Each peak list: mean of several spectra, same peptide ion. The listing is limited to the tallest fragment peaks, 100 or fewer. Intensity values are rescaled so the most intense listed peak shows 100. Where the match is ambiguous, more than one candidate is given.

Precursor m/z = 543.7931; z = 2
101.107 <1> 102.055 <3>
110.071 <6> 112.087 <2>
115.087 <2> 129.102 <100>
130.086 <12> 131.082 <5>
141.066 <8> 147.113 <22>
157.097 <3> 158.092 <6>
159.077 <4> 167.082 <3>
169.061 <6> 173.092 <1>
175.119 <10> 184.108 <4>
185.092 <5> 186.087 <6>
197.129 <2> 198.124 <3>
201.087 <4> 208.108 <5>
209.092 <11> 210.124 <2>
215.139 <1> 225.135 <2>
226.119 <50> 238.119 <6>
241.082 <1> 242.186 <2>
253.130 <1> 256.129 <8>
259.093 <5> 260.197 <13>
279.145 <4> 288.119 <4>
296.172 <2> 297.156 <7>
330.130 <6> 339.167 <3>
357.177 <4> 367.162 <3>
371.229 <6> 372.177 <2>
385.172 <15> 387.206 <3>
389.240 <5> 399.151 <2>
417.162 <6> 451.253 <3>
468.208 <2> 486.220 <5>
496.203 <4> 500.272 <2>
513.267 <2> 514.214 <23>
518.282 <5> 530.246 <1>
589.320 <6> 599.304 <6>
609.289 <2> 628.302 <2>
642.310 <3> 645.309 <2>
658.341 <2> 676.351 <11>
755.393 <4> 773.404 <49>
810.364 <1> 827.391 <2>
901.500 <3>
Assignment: ANKPSAEELK
Assignment confidence: 99%
Calculated mass: 1085.5717 Da; Explained intensity: 66%; Taxon: Escherichia coli; Residues the ladder does not order: A1-N2
Matched peaks: imm(K) = 101.107, imm(E) = 102.055, y1-H2O+ = 129.102, y1-NH3+ = 130.086, y1+ = 147.113, a2+ = 158.092, b2-NH3+ = 169.061, b2+ = 186.087, PSA-H2O internal = 238.119, y2-H2O+ = 242.186, PSA internal = 256.129, y2+ = 260.197, SAE internal = 288.119, b3-H2O+ = 296.172, b3-NH3+ = 297.156, AEE internal = 330.130, y3-H2O+ = 371.229, EEL internal = 372.177, PSAE internal = 385.172, y7++ = 387.206, y3+ = 389.240, SAEE internal = 417.162, y8++ = 451.253, y4-H2O+ = 500.272, PSAEE internal = 514.214, y4+ = 518.282, y5+ = 589.320, y6-H2O+ = 658.341, y6+ = 676.351, y7-H2O+ = 755.393, y7+ = 773.404, b8-NH3+ = 810.364, b8+ = 827.391, y8+ = 901.500

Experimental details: Origin (species): Escherichia coli. Fragmentation technique: HCD.